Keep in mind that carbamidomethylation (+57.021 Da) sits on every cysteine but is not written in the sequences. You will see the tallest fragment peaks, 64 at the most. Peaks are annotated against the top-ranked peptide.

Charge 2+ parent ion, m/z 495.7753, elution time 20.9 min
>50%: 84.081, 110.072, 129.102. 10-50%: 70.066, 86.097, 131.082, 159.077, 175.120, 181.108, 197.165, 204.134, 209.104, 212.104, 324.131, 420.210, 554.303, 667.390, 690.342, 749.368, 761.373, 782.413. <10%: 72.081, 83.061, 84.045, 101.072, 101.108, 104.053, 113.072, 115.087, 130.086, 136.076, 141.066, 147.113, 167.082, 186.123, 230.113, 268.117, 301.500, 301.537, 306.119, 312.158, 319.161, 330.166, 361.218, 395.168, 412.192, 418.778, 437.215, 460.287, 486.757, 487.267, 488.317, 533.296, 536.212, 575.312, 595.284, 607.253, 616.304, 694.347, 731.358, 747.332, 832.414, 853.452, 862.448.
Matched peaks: 84.05 -> immonium E-H2O; 84.08 -> immonium K-NH3; 86.10 -> immonium L/I; 101.11 -> a1; 129.10 -> y1-H2O; 130.09 -> y1-NH3; 147.11 -> y1; 186.12 -> y2-H2O; 204.13 -> y2; 319.16 -> y3; 420.21 -> y4; 487.27 -> precursor-NH3^2; 533.30 -> y5; 731.36 -> y7-H2O; 749.37 -> y7; 862.45 -> y8
Rank 1: KISELTN(+0.98)GK 0.90
Theoretical neutral mass: 989.5393 Da; Mass error: -3.3 ppm; Explained intensity: 39%; Bonds covered: 7 of 8; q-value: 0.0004; Precursor neutral mass: 989.536 Da

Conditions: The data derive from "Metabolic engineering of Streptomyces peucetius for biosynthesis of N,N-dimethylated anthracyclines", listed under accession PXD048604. Sampled organism(s): Streptomyces peucetius subsp. caesius. Digest: trypsin. Instrument: Q Exactive HF (fragmentation by HCD).